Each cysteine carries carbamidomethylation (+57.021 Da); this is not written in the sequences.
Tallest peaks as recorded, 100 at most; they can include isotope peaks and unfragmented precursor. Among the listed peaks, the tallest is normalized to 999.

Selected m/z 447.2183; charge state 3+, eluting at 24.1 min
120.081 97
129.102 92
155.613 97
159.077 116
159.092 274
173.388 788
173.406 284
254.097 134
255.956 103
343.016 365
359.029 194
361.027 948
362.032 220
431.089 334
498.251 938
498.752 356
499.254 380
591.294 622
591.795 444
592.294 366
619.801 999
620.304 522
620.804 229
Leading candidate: TGWGVRDETYR 0.90
Mods: none
Elemental formula: C58H86N18O19
Theoretical neutral mass: 1338.6317 Da
Share of listed intensity explained: 59%
Bond coverage: 3 of 10
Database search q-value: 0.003
Source protein: 2-phospho-L-lactate transferase (cofD, A0A0D8FXU7)
Residues: 63-73
Neutral mass: 1338.633 Da
Residues whose order the peaks leave open: G4-R11
Matched peaks: 619.801 [y10++], 498.251 [y8++], 591.294 [y9++], 620.304 [y10++ M+1], 591.795 [y9++ M+1], 499.254 [y8++ M+2], 592.294 [y9++ M+2], 498.752 [y8++ M+1], 159.092 [W immonium], 620.804 [y10++ M+2], 159.077 [b2+]

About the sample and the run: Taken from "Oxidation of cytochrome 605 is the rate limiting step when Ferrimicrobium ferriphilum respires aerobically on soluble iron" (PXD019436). The sample comes from Ferrimicrobium acidiphilum DSM 19497. Recorded for this sample: run type: fraction series; strain: DSM 19497; material: cells; fraction: basic reverse phase fraction 05. The protease used was trypsin. Tandem mass spectra were obtained on Orbitrap Fusion by means of HCD fragmentation.